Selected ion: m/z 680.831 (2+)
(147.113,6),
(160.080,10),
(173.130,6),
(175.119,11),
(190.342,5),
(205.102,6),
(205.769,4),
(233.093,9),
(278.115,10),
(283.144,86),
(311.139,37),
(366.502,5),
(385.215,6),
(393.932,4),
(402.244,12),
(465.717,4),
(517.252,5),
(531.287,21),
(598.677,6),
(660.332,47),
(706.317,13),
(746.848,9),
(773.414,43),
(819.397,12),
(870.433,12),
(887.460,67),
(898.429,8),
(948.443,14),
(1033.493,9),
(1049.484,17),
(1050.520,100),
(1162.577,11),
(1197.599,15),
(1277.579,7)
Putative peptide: YFYNLEENLR
Est. probability: 0.99
Formula: C63H89N15O19; Calculated monoisotopic mass: 1359.6459 Da; Share of listed intensity explained: 75%; Observed mass: 1359.647 Da; Order not shown by the fragments: N8-L9
What each peak is:
y1 175.119
internal-YN 278.115
a2 283.144
b2 311.139
y3-NH3 385.215
y3 402.244
y8-NH3++ 517.252
y4 531.287
y5 660.332
y6 773.414
y7-NH3 870.433
y7 887.460
y8-NH3 1033.493
y8 1050.520
y9 1197.599

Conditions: Biological source: Mus musculus. Digestion protease: trypsin. Data were collected with HCD fragmentation on Orbitrap Exploris 480.